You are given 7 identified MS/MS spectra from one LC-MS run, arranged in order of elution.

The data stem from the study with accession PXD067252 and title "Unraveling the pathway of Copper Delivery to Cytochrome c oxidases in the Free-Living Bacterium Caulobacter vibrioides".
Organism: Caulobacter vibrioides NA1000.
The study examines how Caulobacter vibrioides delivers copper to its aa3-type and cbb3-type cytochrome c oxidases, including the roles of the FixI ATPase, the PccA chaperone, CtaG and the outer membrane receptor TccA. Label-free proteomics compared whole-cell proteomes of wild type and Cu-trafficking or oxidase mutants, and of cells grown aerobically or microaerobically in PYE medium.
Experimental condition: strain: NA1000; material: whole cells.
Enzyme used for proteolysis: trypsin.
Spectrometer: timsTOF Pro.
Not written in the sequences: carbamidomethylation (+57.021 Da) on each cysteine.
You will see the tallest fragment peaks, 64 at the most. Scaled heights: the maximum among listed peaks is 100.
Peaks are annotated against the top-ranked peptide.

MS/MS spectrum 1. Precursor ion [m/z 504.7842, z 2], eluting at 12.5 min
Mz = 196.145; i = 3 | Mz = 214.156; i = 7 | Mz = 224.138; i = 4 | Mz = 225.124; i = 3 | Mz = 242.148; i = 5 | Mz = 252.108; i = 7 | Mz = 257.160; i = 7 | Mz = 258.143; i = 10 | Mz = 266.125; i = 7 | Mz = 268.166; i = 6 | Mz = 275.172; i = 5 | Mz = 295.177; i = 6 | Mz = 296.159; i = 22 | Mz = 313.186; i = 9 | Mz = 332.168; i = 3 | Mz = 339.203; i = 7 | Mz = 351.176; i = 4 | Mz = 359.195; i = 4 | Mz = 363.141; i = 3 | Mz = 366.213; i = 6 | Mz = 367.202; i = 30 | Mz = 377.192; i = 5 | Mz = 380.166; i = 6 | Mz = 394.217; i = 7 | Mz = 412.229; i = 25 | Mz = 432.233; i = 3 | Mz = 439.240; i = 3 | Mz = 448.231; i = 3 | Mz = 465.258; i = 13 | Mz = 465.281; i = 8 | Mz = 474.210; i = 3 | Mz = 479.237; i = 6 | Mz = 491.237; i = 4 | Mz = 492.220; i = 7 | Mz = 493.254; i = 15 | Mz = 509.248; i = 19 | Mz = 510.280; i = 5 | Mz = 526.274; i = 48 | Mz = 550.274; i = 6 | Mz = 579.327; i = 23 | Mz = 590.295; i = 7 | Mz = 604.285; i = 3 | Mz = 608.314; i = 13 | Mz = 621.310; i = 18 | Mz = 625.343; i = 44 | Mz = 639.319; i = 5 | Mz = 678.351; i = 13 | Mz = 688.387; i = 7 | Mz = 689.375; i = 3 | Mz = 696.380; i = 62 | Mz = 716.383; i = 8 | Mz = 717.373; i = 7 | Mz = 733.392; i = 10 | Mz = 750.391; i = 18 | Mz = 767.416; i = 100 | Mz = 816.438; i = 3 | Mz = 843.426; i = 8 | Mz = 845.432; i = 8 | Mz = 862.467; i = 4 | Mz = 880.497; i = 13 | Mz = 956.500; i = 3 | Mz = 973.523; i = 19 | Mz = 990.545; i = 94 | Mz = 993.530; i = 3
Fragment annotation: 275.172: y2 | 412.229: y3 | 526.274: y4 | 625.343: y5 | 696.380: y6 | 767.416: y7 | 880.497: y8 | 242.148: b2 | 313.186: b3 | 862.467: b8 | 257.160: y2-18 | 258.143: y2-17 | 394.217: y3-18 | 509.248: y4-17 | 608.314: y5-17 | 750.391: y7-17 | 432.233: y8-17^2 | 224.138: b2-18 | 225.124: b2-17 | 295.177: b3-18 | 296.159: b3-17 | 366.213: b4-18 | 367.202: b4-17 | 465.281: b5-18 | 579.327: b6-18 | 716.383: b7-18 | 717.373: b7-17 | 359.195: b7-17^2 | 845.432: b8-17 | 214.156: a2 | 252.108: int NH | 266.125: int HQ | 351.176: int VNH | 380.166: int NHQ | 479.237: int VNHQ
Putative peptide: QLAAVNHQK - 0.99
Modified residues: none
Error: +2.6 ppm
From protein: Probable glycine dehydrogenase (decarboxylating) subunit 1 (gcvPA, B8H4V4)

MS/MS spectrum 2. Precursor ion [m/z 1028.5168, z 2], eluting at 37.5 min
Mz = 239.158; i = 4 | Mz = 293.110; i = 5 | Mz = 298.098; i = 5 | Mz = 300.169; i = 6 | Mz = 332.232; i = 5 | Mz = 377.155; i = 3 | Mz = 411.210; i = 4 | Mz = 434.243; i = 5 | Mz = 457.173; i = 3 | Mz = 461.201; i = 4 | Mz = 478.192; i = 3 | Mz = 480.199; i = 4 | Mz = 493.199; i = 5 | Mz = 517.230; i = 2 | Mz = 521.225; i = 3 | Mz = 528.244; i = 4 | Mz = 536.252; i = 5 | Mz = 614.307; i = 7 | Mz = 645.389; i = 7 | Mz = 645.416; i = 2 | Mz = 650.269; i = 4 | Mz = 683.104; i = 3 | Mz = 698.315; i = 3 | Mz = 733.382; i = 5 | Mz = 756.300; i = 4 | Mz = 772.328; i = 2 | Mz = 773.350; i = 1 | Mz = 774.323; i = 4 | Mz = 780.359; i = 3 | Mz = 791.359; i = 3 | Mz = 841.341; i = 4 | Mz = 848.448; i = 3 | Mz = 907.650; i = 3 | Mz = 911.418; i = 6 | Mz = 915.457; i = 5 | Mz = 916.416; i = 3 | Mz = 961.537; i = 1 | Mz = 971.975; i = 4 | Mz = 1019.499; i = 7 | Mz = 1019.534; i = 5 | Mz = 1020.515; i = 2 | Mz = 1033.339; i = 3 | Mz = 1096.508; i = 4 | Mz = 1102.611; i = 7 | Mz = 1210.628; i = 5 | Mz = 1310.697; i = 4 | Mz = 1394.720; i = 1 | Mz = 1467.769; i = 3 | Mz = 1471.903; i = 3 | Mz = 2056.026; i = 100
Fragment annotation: 332.232: y3 | 645.389: y6 | 1102.611: y11 | 1394.720: y13 | 733.382: y14^2 | 971.975: y18^2 | 791.359: b7 | 773.350: b7-18 | 2056.026: precursor
Putative peptide: INAYEAEYAALSDEALKGK - 0.90
Modified residues: none
Error: +1.5 ppm
From protein: Protein translocase subunit SecA (secA, B8H392)

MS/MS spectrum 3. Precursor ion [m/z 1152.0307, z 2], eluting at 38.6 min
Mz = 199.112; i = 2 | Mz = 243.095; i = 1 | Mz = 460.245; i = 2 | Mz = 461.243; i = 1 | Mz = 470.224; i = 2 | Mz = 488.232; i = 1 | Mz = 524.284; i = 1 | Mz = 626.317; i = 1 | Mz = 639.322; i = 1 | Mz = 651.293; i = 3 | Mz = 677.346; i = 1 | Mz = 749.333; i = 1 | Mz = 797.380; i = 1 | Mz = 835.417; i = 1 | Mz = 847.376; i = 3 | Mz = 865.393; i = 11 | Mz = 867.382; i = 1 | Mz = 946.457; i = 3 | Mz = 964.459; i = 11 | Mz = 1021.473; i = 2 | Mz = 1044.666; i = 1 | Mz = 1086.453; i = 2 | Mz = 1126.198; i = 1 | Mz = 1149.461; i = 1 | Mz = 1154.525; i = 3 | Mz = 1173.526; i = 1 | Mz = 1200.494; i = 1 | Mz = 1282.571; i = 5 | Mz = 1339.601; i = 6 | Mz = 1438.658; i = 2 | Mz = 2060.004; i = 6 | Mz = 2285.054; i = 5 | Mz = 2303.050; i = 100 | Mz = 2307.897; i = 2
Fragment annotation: 524.284: y4 | 639.322: y5 | 797.380: y7 | 1086.453: y9 | 1282.571: y11 | 1339.601: y12 | 1438.658: y13 | 488.232: b5 | 651.293: b6 | 865.393: b8 | 964.459: b9 | 1021.473: b10 | 470.224: b5-18 | 847.376: b8-18 | 946.457: b9-18 | 2303.050: precursor
Putative peptide: TGETVYDVVGPVCETGDTFTR - 0.90
Modified residues: only the fixed ones
Error: +2.0 ppm
From protein: Diaminopimelate decarboxylase (lysA, A0A0H3C9G7)

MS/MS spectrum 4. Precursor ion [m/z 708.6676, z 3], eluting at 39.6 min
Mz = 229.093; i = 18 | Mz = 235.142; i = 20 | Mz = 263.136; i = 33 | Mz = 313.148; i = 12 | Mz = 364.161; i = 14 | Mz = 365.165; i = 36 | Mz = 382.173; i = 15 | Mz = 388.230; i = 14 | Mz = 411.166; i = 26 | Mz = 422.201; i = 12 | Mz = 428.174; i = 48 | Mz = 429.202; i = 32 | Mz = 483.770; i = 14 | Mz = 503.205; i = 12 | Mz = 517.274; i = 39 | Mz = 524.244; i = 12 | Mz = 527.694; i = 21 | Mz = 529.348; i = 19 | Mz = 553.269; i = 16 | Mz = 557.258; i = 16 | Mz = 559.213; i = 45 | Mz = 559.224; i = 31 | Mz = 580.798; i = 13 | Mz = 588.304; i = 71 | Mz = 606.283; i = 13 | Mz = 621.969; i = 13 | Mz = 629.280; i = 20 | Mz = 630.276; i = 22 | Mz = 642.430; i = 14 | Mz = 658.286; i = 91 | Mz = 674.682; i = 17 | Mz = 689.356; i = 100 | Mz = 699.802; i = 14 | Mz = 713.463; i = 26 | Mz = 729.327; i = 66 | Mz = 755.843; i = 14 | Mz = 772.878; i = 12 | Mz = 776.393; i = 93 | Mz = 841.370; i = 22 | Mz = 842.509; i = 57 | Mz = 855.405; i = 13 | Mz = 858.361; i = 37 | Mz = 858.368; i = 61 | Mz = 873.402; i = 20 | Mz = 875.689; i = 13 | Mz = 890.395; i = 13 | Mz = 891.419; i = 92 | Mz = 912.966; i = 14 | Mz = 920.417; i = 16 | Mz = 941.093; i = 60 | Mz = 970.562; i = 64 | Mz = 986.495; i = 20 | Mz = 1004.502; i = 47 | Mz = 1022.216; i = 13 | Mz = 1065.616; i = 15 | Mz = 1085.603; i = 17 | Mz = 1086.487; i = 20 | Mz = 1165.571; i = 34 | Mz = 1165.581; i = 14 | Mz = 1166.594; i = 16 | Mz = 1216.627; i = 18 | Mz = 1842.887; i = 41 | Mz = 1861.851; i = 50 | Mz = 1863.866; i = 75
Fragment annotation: 388.230: y3 | 517.274: y4 | 588.304: y5 | 689.356: y6 | 776.393: y7 | 891.419: y8 | 1004.502: y9 | 1861.851: y18 | 263.136: b2 | 920.417: b9 | 873.402: y8-18 | 986.495: y9-18 | 235.142: a2 | 313.148: int PGGT | 428.174: int PGGTD | 559.213: int PGGTDM
Putative peptide: YVPGGTDMVAELDSTAENVR - 0.90
Modified residues: none
Error: -1.5 ppm
From protein: D-cysteine desulfhydrase (CCNA_02112, A0A0H3CB47)
Apparently also in the isolation window: EAMDGAEALQILR (2+), giving 529.348: y4 | 642.430: y5 | 713.463: y6 | 842.509: y7 | 970.562: y9 | 1216.627: y11

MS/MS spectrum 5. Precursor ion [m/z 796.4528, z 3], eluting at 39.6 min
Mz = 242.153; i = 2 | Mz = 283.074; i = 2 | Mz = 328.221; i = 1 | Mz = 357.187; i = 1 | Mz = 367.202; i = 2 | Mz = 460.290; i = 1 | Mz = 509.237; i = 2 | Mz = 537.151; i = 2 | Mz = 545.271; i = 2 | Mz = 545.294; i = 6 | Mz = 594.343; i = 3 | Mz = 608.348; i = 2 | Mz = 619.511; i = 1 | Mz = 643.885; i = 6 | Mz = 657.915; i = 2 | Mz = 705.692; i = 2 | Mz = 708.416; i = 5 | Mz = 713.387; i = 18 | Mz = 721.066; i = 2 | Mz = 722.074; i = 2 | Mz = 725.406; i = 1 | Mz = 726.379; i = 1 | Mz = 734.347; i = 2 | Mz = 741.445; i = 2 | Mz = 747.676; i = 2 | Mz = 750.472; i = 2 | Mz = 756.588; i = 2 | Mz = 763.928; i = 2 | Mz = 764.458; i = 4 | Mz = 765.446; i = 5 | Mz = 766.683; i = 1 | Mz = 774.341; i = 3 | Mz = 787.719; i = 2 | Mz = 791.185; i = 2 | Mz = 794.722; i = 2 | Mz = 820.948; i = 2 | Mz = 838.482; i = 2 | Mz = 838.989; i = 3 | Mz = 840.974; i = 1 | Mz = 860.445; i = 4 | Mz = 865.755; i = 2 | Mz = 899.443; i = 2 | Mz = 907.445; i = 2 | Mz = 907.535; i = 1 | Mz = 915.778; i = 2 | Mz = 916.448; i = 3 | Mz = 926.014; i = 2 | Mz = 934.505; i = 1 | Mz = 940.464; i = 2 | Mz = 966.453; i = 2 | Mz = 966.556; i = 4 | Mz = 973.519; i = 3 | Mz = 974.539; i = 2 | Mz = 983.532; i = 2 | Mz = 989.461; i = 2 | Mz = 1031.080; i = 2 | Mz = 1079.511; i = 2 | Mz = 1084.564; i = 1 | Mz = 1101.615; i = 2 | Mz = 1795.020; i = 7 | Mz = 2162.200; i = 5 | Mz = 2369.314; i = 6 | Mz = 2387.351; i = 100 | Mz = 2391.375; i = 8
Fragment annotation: 545.294: y5 | 713.387: y7 | 860.445: y8 | 973.519: y9 | 1101.615: y10 | 840.974: y16^2 | 721.066: y20^3 | 328.221: b3 | 594.343: b11^2 | 643.885: b12^2 | 764.458: b14^2 | 1084.564: y10-17 | 2387.351: precursor
Putative peptide: LLTEHLRPLGGVQIFPAPTAEK - 0.90
Modified residues: none
Error: -0.3 ppm
From protein: Two-component receiver protein CleD (cleD, A0A0H3CCM2)

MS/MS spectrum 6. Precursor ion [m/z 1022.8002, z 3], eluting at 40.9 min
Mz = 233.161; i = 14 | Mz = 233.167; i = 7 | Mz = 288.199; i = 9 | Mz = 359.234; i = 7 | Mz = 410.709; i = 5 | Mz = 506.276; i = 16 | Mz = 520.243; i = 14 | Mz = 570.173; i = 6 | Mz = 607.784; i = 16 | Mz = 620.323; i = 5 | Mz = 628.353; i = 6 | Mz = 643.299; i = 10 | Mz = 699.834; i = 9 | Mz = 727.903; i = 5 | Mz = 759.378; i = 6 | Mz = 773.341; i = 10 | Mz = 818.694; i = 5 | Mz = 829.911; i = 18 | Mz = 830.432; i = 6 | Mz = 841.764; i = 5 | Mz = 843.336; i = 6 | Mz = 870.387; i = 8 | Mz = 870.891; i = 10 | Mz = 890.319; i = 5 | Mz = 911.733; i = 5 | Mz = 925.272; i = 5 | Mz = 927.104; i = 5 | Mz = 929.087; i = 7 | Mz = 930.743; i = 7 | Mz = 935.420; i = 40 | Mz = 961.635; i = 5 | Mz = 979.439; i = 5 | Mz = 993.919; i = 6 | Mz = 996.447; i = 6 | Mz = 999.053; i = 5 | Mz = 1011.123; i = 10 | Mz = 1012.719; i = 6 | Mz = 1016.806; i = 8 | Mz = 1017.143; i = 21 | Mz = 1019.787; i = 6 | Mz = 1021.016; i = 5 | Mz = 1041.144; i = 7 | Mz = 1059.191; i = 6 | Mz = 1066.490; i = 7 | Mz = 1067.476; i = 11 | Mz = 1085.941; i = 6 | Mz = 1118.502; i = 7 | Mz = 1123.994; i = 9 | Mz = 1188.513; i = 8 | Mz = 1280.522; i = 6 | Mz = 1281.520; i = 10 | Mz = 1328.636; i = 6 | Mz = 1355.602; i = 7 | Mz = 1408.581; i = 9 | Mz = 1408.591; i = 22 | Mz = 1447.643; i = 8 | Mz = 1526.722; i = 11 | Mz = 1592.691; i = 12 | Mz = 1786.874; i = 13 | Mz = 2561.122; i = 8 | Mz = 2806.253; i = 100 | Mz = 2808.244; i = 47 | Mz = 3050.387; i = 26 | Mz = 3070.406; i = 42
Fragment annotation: 288.199: y2 | 359.234: y3 | 506.276: y4 | 410.709: y6^2 | 1280.522: y10 | 1408.581: y11 | 1592.691: y13 | 870.387: y14^2 | 1118.502: y19^2 | 2806.253: y24 | 829.911: b15^2 | 1786.874: b16 | 1066.490: b19^2 | 1123.994: b20^2 | 2561.122: b22 | 628.353: y5-64 | 233.167: a2 | 1016.806: precursor-18^3 | 870.891: y14^2 isotope | 1017.143: precursor-18^3 isotope
Putative peptide: FLPDSDRPNEGVFALQDDDDQWM[Oxidation]ALR - 0.90
Modified residues: oxidation on M23
Error: -1.2 ppm
From protein: Histidine--tRNA ligase (hisS, Q9A2P3)

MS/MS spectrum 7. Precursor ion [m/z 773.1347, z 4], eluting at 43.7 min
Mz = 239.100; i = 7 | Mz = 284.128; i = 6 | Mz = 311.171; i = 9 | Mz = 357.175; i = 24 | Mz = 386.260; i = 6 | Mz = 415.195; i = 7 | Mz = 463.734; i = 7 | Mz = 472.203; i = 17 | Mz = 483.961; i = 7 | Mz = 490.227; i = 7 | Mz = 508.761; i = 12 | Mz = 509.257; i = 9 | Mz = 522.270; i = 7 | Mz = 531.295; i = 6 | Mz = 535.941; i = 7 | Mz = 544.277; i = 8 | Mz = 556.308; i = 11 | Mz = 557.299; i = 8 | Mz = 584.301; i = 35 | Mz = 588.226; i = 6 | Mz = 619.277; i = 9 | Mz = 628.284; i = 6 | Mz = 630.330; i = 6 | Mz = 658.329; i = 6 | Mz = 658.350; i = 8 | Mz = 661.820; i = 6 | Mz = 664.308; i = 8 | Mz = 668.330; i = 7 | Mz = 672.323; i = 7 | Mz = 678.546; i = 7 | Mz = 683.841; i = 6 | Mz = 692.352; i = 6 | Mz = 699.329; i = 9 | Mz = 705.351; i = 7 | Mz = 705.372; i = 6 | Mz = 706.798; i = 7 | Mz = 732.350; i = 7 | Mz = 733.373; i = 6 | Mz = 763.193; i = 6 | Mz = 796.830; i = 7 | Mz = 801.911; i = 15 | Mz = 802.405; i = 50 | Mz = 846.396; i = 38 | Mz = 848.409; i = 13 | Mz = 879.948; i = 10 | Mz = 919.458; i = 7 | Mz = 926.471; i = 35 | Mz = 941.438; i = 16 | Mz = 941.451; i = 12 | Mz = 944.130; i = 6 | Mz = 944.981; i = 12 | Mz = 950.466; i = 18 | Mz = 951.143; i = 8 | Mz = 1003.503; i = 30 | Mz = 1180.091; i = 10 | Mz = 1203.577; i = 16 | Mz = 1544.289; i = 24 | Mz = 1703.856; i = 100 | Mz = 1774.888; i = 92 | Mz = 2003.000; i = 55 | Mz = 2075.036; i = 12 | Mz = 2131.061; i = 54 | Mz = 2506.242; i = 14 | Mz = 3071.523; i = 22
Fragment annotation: 926.471: y7 | 463.734: y7^2 | 556.308: y9^2 | 801.911: y13^2 | 1703.856: y14 | 1774.888: y15 | 2003.000: y17 | 668.330: y17^3 | 2131.061: y19 | 1180.091: y21^2 | 2506.242: y22 | 584.301: b5 | 846.396: b7 | 357.175: int DLGA | 490.227: int NDLF
Putative peptide: IQNDLFDLGADLATPEQHGKPEWEPLR - 0.90
Modified residues: none
Error: -5.1 ppm
From protein: Corrinoid adenosyltransferase (CCNA_00766, A0A0H3C685)